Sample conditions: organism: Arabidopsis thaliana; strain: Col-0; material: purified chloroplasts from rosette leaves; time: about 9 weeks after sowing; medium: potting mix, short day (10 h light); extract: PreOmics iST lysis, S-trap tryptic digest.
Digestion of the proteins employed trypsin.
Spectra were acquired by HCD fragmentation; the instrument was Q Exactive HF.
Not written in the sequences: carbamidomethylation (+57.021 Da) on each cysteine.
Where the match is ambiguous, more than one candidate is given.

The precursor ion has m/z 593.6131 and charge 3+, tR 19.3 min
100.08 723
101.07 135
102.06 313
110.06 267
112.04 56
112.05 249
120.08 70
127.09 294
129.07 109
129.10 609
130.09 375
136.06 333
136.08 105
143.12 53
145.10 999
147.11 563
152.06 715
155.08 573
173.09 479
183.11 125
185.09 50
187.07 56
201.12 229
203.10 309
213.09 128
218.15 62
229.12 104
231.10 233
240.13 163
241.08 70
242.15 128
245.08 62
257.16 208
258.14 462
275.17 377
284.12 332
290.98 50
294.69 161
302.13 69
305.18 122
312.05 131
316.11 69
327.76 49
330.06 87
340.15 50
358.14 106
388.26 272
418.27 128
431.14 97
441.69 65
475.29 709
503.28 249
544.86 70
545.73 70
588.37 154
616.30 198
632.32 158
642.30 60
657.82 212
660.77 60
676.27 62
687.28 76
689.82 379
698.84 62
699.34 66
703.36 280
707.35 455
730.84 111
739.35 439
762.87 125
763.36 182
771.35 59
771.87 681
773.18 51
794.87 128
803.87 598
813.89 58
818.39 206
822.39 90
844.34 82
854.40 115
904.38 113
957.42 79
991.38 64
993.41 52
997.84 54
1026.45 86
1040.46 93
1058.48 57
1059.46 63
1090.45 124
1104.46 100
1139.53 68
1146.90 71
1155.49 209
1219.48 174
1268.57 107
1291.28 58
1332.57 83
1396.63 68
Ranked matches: {"ATEVM(+15.99)RQEDAEDLQK": "very high"}
Formula: C71H119N21O30S
Intensity explained: 52%
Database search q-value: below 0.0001
Observed mass: 1777.817 Da
Identified fragments:
Imm-Q	101.07
Imm-E	102.06
y(1)-18	129.10
y(1)-17	130.09
a(2)	145.10
y(1)	147.11
b(2)-18	155.08
b(2)	173.09
y(2)-18	257.16
y(2)-17	258.14
y(2)	275.17
b(3)-18	284.12
b(3)	302.13
internal-EDA	316.11
y(3)	388.26
internal-DAED	431.14
y(4)	503.28
y(10)^2	616.30
y(5)	632.32
y(11)-64^2	657.82
b(12)-18^2	687.28
y(11)^2	689.82
y(6)	703.36
y(12)-64^2	707.35
y(12)-17^2	730.84
y(12)^2	739.35
y(13)-64^2	771.87
y(13)-18^2	794.87
y(13)^2	803.87
y(7)	818.39
y(14)^2	854.40